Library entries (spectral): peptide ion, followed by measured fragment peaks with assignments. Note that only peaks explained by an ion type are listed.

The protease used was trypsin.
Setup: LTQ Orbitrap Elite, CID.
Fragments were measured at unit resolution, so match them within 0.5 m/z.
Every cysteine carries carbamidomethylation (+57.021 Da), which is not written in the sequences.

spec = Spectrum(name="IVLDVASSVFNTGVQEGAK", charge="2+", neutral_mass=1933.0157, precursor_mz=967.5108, mz_values=[404.17, 441.35, 532.25, 680.38, 688.42, 689.37, 698.38, 767.52, 789.36, 885.45, 886.48, 903.52, 1031.67, 1050.56, 1145.52, 1149.60, 1150.58, 1236.68, 1323.70, 1377.72, 1394.67, 1513.73], intensity_values=[16, 17, 16, 18, 45, 22, 13, 21, 49, 17, 22, 67, 17, 100, 14, 68, 39, 28, 38, 23, 32, 12], ion=["y(4)", "b(4)", "y(5)", "b(7)-18", "y(7)", "y(7) M+1", "b(7)", "b(8)-18", "y(8)", "y(9)-18", "y(9)-17", "y(9)", "b(10)", "y(10)", "b(11)", "y(11)", "y(11) M+1", "y(12)", "y(13)", "y(14)-17", "y(14)", "b(15)-17"])
ID confidence: 0.99